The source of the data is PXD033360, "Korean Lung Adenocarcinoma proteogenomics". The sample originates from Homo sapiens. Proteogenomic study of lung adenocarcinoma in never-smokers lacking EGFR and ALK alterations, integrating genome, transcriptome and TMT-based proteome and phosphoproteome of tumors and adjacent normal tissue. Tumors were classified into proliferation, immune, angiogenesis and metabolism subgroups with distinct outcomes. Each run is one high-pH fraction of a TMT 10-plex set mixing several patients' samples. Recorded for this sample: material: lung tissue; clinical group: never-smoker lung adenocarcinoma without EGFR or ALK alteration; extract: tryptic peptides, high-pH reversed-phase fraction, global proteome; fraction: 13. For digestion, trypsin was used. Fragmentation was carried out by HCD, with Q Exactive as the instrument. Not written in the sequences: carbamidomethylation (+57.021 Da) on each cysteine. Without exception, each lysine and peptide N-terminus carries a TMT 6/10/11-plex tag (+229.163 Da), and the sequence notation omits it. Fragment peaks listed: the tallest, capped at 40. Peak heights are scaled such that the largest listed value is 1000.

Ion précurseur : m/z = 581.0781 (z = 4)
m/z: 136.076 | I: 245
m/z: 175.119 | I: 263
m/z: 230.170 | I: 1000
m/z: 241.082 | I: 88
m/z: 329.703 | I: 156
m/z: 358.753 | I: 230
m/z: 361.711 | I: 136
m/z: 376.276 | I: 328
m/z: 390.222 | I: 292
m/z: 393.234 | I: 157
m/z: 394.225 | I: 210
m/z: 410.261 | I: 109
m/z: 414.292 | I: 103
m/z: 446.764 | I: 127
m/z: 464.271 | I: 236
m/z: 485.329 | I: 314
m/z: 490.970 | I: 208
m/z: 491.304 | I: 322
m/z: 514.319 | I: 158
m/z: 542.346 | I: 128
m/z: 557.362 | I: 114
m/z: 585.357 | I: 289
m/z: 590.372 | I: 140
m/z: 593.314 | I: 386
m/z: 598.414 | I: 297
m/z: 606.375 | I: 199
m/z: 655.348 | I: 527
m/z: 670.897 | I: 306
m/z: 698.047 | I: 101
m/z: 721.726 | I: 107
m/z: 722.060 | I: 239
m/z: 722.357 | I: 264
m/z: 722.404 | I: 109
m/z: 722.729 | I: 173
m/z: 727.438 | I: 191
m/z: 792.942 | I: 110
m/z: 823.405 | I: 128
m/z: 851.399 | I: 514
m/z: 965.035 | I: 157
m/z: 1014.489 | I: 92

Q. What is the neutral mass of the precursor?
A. Applying (m/z − 1.00728) × 4 yields 2320.283 Da.

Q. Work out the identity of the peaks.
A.
- 376.276: y1 +K
- 358.753: y4^2 +ALR
- 410.261: y8^3
- 490.970: y10^3 +LE
- 965.035: y14^2
- 393.234: b1 +Y
- 464.271: b2 +A
- 593.314: b3 +E
- 722.357: b4 +E
- 851.399: b5 +E
- 542.346: y7-NH3^2
- 606.375: y8-NH3^2
- 670.897: y9-NH3^2
- 727.438: y10-NH3^2
- 823.405: a5
- 136.076: imm Y
- 230.170: whole tag
- 491.304: y10^3 iso1

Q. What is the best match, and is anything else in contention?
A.
  YAEEELEQVREALRK 99%